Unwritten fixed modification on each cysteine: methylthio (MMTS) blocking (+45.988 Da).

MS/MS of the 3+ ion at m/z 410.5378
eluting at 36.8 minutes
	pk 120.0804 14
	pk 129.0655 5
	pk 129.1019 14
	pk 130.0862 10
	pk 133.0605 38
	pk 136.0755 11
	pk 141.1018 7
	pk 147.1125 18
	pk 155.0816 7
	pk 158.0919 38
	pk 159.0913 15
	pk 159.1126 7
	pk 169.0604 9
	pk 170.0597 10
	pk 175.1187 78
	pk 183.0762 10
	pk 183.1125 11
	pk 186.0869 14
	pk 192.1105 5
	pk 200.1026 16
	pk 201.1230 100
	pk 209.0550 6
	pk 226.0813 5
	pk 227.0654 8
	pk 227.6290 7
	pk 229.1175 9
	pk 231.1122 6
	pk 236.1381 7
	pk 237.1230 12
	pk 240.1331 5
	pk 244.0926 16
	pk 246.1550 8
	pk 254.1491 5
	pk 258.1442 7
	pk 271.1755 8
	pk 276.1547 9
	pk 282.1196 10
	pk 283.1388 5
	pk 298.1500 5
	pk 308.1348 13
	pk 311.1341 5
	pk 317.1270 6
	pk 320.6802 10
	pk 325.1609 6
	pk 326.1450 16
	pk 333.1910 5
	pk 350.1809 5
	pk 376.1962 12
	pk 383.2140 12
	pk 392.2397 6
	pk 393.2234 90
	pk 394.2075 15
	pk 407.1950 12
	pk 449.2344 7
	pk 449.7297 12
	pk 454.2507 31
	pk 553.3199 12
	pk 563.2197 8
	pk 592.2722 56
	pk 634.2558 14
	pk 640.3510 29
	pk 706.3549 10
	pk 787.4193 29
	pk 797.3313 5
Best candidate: DQAQFSVAHAR
Confidence: near certain
Mods: none
Molecular formula: C52H80N18O17
Monoisotopic mass: 1228.5949 Da
Mass error: -2.7 ppm
Matched intensity: 34%
Fragment annotation: 175.1187: y1, 246.1550: y2, 383.2140: y3, 192.1105: y3²⁺, 454.2507: y4, 227.6290: y4²⁺, 553.3199: y5, 640.3510: y6, 320.6802: y6²⁺, 787.4193: y7, 244.0926: b2, 158.0919: y1-NH3, 449.2344: y8-H2O²⁺, 449.7297: y8-NH3²⁺, 226.0813: b2-H2O, 227.0654: b2-NH3, 240.1331: internal SVA-H2O, 258.1442: internal SVA, 120.0804: immonium F

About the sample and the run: Organism: Marchantia polymorpha. The protease here was trypsin. The measurements used Orbitrap Exploris 480 as the mass spectrometer and HCD for fragmentation.